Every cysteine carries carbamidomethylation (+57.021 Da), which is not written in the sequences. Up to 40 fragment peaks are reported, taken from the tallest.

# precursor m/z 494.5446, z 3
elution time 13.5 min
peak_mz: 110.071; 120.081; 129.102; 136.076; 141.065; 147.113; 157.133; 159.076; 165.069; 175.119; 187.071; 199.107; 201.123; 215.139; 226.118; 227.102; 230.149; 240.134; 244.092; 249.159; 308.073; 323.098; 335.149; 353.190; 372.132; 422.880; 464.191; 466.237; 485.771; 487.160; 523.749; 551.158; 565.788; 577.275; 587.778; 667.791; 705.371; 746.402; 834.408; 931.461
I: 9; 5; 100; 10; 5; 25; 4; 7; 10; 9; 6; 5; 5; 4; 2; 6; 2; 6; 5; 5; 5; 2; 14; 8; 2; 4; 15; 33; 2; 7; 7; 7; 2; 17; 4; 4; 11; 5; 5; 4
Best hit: M(ox)CQDPEKIECR
P(correct): 99%
Next best: none
Mods: oxidation on M1
Chemical formula: C57H96N18O22S3
Monoisotopic mass: 1480.6109 Da
Explained intensity: 39%
Measured neutral mass: 1480.612 Da
Fragment annotation: [(175.119, "y1"), (308.073, "b2"), (335.149, "y2"), (353.190, "y5(2+)"), (372.132, "b3-64"), (464.191, "y3"), (466.237, "y7(2+)"), (487.160, "b4-64"), (523.749, "y8(2+)"), (551.158, "b4"), (577.275, "y4"), (587.778, "y9(2+)"), (667.791, "y10(2+)"), (705.371, "y5"), (834.408, "y6"), (931.461, "y7")]

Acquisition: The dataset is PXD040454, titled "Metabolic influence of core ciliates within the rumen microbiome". Sample: Capra hircus. The sample: material: rumen fluid. The digesting enzyme was trypsin. Measurements were performed with Q Exactive HF as the instrument.